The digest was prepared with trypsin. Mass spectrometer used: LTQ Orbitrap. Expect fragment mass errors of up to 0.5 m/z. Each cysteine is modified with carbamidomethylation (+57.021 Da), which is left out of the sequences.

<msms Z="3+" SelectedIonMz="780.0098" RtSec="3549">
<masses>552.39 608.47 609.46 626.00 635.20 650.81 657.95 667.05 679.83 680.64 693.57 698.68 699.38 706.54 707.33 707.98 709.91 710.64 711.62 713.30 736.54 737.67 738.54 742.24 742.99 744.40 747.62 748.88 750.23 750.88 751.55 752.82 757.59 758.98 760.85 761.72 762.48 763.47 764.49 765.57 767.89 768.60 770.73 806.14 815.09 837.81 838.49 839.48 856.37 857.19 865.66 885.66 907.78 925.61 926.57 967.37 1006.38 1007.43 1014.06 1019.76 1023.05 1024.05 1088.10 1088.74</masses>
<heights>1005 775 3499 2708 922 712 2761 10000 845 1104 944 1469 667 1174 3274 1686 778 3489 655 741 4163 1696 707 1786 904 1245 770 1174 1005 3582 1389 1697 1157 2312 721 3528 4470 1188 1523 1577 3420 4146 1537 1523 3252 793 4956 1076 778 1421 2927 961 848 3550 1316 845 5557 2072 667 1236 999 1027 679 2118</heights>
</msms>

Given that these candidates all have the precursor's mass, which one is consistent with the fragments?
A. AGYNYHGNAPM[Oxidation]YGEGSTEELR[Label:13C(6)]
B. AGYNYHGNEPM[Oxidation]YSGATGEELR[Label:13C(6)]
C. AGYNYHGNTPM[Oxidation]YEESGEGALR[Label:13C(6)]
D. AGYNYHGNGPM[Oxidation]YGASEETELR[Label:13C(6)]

Result: B, AGYNYHGNEPM[Oxidation]YSGATGEELR[Label:13C(6)].

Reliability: 0.90
Other candidates: AGYNYHGNEP[Oxidation]MYSGATGEELR[Label:13C(6)] (confidence 0.05)
Annotated peaks, assuming the first: 667.05 = y12++; 1006.38 = b9; 838.49 = y8; 750.88 = b13++; 925.61 = y9; 609.46 = y5; 710.64 = y6; 707.33 = b12++; 815.09 = b15++; 865.66 = b16++; 626.00 = b11++; 1088.74 = y10; 1007.43 = b9 isotope; 764.49 = y7-NH3; 926.57 = y9 isotope; 706.54 = b6; 839.48 = y8 isotope; 1024.05 = y18++; 552.39 = y4 or b10++; 1023.05 = b19++; 967.37 = y17++; 1014.06 = b19-H2O++; 711.62 = y6 isotope